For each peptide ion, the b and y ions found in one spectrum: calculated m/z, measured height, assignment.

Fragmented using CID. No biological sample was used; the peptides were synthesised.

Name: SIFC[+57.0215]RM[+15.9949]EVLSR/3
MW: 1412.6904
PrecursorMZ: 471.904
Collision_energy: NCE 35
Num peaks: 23
175.119 4 y1
188.121 1 y3 2+
201.123 111 b2
237.655 1 y4 2+
262.151 10 y2
302.177 1 y5 2+
332.665 4 b5 2+
348.192 13 b3
375.235 97 y3
453.745 49 y7 2+
508.222 6 b4
520.239 47 b8 2+
533.760 100 y8 2+
576.781 7 b9 2+
603.346 11 y5
607.294 999 y9 2+
620.297 3 b10 2+
663.836 7 y10 2+
664.324 7 b5
750.381 3 y6
811.359 2 b6
940.402 2 b7
1039.470 1 b8

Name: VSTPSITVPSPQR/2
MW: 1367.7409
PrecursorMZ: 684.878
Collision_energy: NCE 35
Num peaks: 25
288.155 23 b3
303.178 3 y2
342.195 25 y6 2+
385.208 10 b4
400.230 77 y3
449.261 15 y8 2+
472.240 39 b5
487.262 44 y4
492.777 25 y9 2+
541.304 717 y10 2+
584.315 999 y5
585.324 214 b6
591.828 424 y11 2+
635.344 186 y12 2+
784.431 305 y7
785.440 268 b8
882.493 15 b9
897.515 82 y8
969.525 91 b10
984.547 26 y9
1066.578 9 b11
1081.600 124 y10
1182.648 19 y11
1194.636 95 b12
1269.680 7 y12

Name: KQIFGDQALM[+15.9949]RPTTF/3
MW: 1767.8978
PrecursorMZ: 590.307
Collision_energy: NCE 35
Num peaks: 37
166.086 7 y1
257.161 4 b2
259.160 1 b4 2+
267.134 52 y2
287.671 1 b5 2+
311.171 1 y5 2+
345.184 8 b6 2+
368.182 4 y3
370.245 41 b3
384.689 27 y6 2+
409.214 33 b7 2+
441.231 150 y7 2+
444.732 169 b8 2+
465.234 236 y4
476.750 55 y8 2+
501.274 211 b9 2+
517.313 36 b4
540.779 36 y9 2+
574.792 244 b10 2+
598.292 4 y10 2+
621.336 165 y5
626.803 33 y11 2+
652.843 726 b11 2+
689.362 31 b6
700.337 57 y12 2+
701.369 45 b12 2+
751.893 265 b13 2+
756.879 17 y13 2+
768.371 470 y6
802.417 999 b14 2+
817.420 65 b7
820.909 90 y14 2+
881.455 130 y7
888.457 151 b8
952.492 32 y8
1001.541 19 b9
1148.577 1 b10

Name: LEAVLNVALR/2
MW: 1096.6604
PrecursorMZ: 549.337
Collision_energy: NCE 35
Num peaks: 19
175.119 111 y1
243.134 322 b2
288.203 239 y2
314.171 305 b3
343.221 15 y6 2+
359.240 547 y3
413.239 333 b4
428.274 98 y8 2+
458.309 830 y4
526.324 595 b5
572.352 847 y5
640.366 216 b6
685.436 999 y6
739.435 234 b7
784.504 298 y7
810.472 140 b8
855.541 965 y8
923.556 86 b9
984.584 34 y9

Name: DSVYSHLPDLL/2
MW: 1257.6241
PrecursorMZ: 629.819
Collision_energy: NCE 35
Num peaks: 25
203.066 10 b2
245.186 54 y2
302.135 34 b3
345.148 2 b6 2+
354.208 1 y6 2+
360.213 5 y3
450.217 14 b8 2+
457.266 125 y4
465.198 22 b4
479.256 24 y8 2+
507.730 115 b9 2+
528.790 121 y9 2+
552.230 21 b5
564.272 999 b10 2+
570.350 30 y5
689.289 33 b6
707.409 29 y6
794.441 131 y7
802.373 193 b7
899.426 29 b8
957.504 225 y8
1014.453 157 b9
1056.572 24 y9
1127.537 155 b10
1143.604 1 y10